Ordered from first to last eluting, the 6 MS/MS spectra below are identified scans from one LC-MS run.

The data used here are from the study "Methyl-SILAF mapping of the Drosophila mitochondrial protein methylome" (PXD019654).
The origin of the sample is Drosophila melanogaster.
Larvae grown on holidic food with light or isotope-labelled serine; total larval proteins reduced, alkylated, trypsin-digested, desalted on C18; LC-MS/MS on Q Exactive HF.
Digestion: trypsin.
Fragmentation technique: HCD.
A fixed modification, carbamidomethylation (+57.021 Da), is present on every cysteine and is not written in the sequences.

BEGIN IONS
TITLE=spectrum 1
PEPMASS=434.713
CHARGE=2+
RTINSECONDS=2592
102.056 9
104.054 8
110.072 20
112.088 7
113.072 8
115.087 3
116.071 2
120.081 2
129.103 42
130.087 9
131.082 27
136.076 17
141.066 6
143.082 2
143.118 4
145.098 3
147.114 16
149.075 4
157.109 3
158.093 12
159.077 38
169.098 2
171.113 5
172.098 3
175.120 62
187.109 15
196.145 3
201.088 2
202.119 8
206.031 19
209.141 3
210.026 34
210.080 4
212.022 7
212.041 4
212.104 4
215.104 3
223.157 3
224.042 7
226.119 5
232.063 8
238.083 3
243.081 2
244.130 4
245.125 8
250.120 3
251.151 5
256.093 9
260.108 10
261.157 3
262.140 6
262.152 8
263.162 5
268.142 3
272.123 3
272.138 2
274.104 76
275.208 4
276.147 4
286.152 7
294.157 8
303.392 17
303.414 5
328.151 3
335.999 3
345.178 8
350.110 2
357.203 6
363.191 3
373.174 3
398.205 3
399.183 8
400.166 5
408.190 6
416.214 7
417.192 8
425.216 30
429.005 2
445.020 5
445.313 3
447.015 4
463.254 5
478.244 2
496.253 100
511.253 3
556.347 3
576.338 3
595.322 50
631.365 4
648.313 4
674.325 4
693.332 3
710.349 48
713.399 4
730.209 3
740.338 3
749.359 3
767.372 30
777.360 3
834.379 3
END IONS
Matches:
  TGDVAYSR (prob. 99%)
Calculated mass: 867.4086 Da
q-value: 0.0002
Protein: Glycerol-3-phosphate dehydrogenase (Gpo1, Q7K569)
Precursor neutral mass: 867.411 Da
Assignments: 112.088 (immonium R-NH3), 131.082 (a2), 136.076 (immonium Y), 141.066 (b2-H2O), 143.118 (int. VA-CO), 157.109 (y1-H2O), 158.093 (y1-NH3), 159.077 (b2), 171.113 (int. VA), 175.120 (y1), 187.109 (int. DV-CO), 215.104 (int. DV), 245.125 (y2-NH3), 256.093 (b3-H2O), 262.152 (y2), 272.123 (int. GDV), 274.104 (b3), 345.178 (a4), 373.174 (b4), 408.190 (y3-NH3), 425.216 (y3), 478.244 (y4-H2O), 496.253 (y4), 595.322 (y5), 710.349 (y6), 749.359 (y7-H2O), 767.372 (y7)

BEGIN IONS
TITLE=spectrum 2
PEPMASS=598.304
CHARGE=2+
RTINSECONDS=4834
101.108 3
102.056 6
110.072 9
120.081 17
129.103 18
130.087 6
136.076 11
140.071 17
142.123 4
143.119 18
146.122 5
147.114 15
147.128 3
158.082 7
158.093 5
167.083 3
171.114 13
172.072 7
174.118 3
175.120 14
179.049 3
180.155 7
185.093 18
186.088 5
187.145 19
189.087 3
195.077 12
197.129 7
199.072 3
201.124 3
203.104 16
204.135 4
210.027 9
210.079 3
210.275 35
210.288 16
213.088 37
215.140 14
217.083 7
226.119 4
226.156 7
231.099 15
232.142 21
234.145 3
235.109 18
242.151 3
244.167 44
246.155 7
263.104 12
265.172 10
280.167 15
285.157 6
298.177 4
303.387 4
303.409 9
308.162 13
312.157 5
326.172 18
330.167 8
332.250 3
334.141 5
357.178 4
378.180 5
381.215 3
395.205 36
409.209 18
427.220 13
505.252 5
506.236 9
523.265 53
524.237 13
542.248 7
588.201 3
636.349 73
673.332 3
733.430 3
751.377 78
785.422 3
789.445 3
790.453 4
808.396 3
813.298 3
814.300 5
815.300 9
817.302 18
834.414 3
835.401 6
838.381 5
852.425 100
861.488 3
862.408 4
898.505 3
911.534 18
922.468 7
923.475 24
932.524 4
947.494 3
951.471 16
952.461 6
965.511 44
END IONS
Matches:
  ETLTDIQYGR (prob. 99%)
Calculated mass: 1194.5881 Da
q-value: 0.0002
Protein: Branched-chain-amino-acid aminotransferase (Bcat, Q9VYD5)
Precursor neutral mass: 1194.593 Da
Assignments: 102.056 (a1), 136.076 (immonium Y), 158.093 (y1-NH3), 175.120 (y1), 187.145 (int. TL-CO), 189.087 (int. TD-CO), 197.129 (int. TL-H2O), 199.072 (int. TD-H2O), 203.104 (a2), 213.088 (b2-H2O), 215.140 (int. TL), 217.083 (int. TD), 231.099 (b2), 232.142 (y2), 242.151 (int. IQ), 312.157 (int. LTD-H2O), 326.172 (b3-H2O), 330.167 (int. LTD), 357.178 (int. DIQ), 378.180 (y3-NH3), 395.205 (y3), 427.220 (b4-H2O), 505.252 (y4-H2O), 506.236 (y4-NH3), 523.265 (y4), 542.248 (b5-H2O), 636.349 (y5), 751.377 (y6), 834.414 (y7-H2O), 835.401 (y7-NH3), 852.425 (y7), 947.494 (y8-H2O), 965.511 (y8)

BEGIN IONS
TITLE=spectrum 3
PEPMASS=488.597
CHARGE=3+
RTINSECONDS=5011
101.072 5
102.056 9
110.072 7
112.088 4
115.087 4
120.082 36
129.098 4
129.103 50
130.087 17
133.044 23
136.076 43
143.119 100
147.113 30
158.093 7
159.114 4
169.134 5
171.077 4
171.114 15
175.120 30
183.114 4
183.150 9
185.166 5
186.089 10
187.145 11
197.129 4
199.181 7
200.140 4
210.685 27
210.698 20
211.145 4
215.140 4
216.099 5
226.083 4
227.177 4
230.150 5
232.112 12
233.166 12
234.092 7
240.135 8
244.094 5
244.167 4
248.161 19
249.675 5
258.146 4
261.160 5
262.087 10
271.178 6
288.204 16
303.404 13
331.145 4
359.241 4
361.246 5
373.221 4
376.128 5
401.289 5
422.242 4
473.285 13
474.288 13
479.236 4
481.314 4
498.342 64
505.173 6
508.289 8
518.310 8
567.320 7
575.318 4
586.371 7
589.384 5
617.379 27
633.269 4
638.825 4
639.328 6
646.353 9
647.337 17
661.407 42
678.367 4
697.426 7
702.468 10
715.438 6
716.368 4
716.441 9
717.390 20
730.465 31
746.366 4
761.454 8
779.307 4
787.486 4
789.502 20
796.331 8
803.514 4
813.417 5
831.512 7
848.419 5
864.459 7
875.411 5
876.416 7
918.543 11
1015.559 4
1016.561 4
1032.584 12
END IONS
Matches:
  GLCTNEKYPILR (prob. 99%)
Calculated mass: 1462.7602 Da
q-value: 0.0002
Protein: Imaginal disk growth factor 6 (Idgf6, Q23997)
Precursor neutral mass: 1462.769 Da
Assignments: 102.056 (immonium E), 112.088 (immonium R-NH3), 133.044 (immonium C(cam)), 136.076 (immonium Y), 143.119 (a2), 158.093 (y1-NH3), 171.114 (b2), 175.120 (y1), 249.675 (y4++), 271.178 (y2-NH3), 288.204 (y2), 331.145 (b3), 376.128 (int. CTN), 401.289 (y3), 481.314 (y4-NH3), 498.342 (y4), 505.173 (int. CTNE), 508.289 (y8-NH3++), 567.320 (y9++), 638.825 (y10-NH3++), 639.328 (y10-NH3++ 13C), 647.337 (y10++), 661.407 (y5), 789.502 (y6), 918.543 (y7), 1015.559 (y8-NH3), 1016.561 (y8-NH3 13C), 1032.584 (y8)

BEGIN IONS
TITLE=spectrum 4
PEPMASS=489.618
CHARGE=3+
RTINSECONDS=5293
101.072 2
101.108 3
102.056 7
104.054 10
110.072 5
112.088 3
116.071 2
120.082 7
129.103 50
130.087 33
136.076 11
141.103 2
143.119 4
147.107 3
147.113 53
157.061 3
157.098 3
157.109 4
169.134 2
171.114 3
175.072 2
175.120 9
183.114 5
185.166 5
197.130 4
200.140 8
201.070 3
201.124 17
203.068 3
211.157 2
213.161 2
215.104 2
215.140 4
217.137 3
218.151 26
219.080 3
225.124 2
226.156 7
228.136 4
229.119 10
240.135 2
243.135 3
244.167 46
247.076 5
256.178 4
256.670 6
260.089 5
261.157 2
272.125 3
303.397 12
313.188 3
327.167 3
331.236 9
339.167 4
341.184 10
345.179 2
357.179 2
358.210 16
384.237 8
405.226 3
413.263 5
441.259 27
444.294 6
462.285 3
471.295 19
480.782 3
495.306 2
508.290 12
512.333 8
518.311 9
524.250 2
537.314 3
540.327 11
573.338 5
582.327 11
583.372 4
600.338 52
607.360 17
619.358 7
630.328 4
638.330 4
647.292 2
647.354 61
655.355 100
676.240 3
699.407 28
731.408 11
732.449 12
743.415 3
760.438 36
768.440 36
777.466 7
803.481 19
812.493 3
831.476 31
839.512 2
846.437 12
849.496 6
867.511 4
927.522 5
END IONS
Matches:
  RVQGVDLVEINPK (prob. 99%)
Calculated mass: 1465.8253 Da
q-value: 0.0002
Protein: Arginase (Arg, O76895)
Precursor neutral mass: 1465.832 Da
Assignments: 101.072 (immonium Q), 101.108 (immonium K), 102.056 (immonium E), 112.088 (immonium R-NH3), 129.103 (y1-H2O), 130.087 (y1-NH3), 147.113 (y1), 157.098 (int. GV), 185.166 (int. LV-CO), 200.140 (int. VQ-CO), 201.124 (int. DL-CO), 213.161 (int. LV), 215.104 (int. VD), 215.140 (int. EI-CO), 225.124 (int. EI-H2O), 226.156 (y2-H2O), 228.136 (int. VQ), 229.119 (int. DL), 243.135 (int. EI), 244.167 (y2), 256.178 (b2), 272.125 (int. GVD), 339.167 (int. EIN-H2O), 341.184 (y3-NH3), 357.179 (int. EIN), 358.210 (y3), 384.237 (b3), 413.263 (a4), 441.259 (b4), 471.295 (y4), 512.333 (a5), 540.327 (b5), 582.327 (y5-H2O), 600.338 (y5), 638.330 (b6-NH3), 647.354 (y12-NH3++), 655.355 (b6), 699.407 (y6), 768.440 (b7), 812.493 (y7), 839.512 (a8), 849.496 (b8-H2O), 867.511 (b8), 927.522 (y8)
Likely also present: RFTLELAK (2+, m/z 489.29): 218.151 (y2), 331.236 (y3), 405.226 (b3), 518.311 (b4), 760.438 (b6), 831.476 (b7)

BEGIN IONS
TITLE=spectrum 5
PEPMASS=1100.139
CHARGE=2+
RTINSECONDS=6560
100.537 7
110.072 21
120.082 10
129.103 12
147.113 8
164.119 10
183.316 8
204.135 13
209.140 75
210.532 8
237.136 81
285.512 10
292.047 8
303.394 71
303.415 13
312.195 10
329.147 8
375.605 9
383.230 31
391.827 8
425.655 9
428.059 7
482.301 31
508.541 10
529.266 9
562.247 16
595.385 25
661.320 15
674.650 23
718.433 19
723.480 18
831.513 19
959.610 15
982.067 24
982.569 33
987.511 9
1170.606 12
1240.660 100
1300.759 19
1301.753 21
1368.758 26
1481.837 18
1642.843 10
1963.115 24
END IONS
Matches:
  HVPTLAVLKPGVVQVVENDGK (prob. 90%)
Calculated mass: 2198.2423 Da
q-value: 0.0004
Protein: ATP synthase F(1) complex subunit delta, mitochondrial (ATPsyndelta, Q9W2X6)
Precursor neutral mass: 2198.263 Da
Assignments: 110.072 (immonium H), 129.103 (y1-H2O), 147.113 (y1), 204.135 (y2), 209.140 (a2), 237.136 (b2), 312.195 (int. PTL), 383.230 (int. PTLA), 482.301 (int. PTLAV), 562.247 (y5), 595.385 (int. PTLAVL), 661.320 (y6), 718.433 (b7), 831.513 (b8), 959.610 (b9), 982.067 (y19++), 982.569 (y19++ 13C), 987.511 (y9), 1240.660 (y12), 1368.758 (y13), 1481.837 (y14), 1963.115 (y19)

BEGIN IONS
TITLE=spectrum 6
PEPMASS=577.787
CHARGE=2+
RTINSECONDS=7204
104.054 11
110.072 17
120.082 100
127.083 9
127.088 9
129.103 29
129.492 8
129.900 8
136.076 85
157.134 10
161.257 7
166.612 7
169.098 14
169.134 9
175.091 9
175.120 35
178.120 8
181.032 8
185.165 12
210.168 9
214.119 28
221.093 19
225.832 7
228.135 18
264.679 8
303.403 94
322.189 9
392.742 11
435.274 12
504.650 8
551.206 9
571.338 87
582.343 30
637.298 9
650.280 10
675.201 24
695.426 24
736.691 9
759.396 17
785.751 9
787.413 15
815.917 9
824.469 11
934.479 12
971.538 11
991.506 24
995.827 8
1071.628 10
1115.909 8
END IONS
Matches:
  YGFTDPWLR (prob. 99%)
Calculated mass: 1153.5556 Da
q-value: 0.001
Precursor neutral mass: 1153.559 Da
Assignments: 120.082 (immonium F), 136.076 (immonium Y), 175.120 (y1), 221.093 (b2), 571.338 (y4), 787.413 (y6), 934.479 (y7), 991.506 (y8)